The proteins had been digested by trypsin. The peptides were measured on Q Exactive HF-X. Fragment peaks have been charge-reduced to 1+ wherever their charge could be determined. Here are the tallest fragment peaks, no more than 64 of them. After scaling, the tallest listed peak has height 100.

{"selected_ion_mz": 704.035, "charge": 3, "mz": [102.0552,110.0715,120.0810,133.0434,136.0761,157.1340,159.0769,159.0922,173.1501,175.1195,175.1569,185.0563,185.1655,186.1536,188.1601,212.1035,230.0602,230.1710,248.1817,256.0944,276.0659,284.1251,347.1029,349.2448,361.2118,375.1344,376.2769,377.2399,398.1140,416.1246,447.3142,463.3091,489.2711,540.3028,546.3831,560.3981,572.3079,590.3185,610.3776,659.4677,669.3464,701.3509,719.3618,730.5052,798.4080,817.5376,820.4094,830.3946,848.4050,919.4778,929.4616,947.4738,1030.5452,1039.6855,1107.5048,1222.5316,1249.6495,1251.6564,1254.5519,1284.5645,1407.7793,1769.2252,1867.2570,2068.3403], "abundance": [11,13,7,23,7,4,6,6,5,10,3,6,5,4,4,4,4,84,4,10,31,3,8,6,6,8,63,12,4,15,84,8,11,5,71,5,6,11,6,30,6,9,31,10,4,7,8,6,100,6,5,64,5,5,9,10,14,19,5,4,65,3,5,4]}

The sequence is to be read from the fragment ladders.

For precursor m/z 704.035 and charge 3+: neutral mass 2109.083 Da.

y ions read from the C-terminal end; the starting point is water plus a proton (19.018):
y1 376.2769: +357.2591 = K(+229.16)
y2 447.3142: +71.0373 = A
y3 546.3831: +99.0689 = V
y4 659.4677: +113.0846 = L/I
y5 730.5052: +71.0375 = A
y6 817.5376: +87.0324 = S
Last y -> MH+ (whole peptide): 1292.55 = residues not identified by this step

b-ion ladder, read starting at the N-terminus, from a single proton (1.007):
b1 361.2118: +360.2045 = M with the terminal +229.16
b2 489.2711: +128.0593 = Q
b3 590.3185: +101.0474 = T
b4 719.3618: +129.0433 = E
b5 848.4050: +129.0432 = E
b6 947.4738: +99.0688 = V
b7 1107.5048: +160.0310 = C(+57.02)
b8 1222.5316: +115.0268 = D

Between the cleavages of b 1222.5316 and y 817.5376, by the precursor mass: 71.03 = A

Matched to [+229.1629]-MQTEEVC[+57.0215]DASAIVAK[+229.1629], 2109.085 Da calc. The masses do not tell L from I, so that choice is not read from the ladders.

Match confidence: firm, 99%
Peaks accounted for:
E immonium: 102.0552
C(cam) immonium: 133.0434
int. AS: 159.0769
intact tag: 230.1710
int. C[+57.0215]D: 276.0659
int. C[+57.0215]DA: 347.1029
b1: 361.2118
int. VC[+57.0215]D: 375.1344
y1: 376.2769
y2: 447.3142
b2: 489.2711
y3: 546.3831
b3-18: 572.3079
b3: 590.3185
y4: 659.4677
b4-18: 701.3509
b4: 719.3618
y5: 730.5052
y6: 817.5376
a5: 820.4094
b5-18: 830.3946
b5: 848.4050
a6: 919.4778
b6-18: 929.4616
b6: 947.4738
b7: 1107.5048
b8: 1222.5316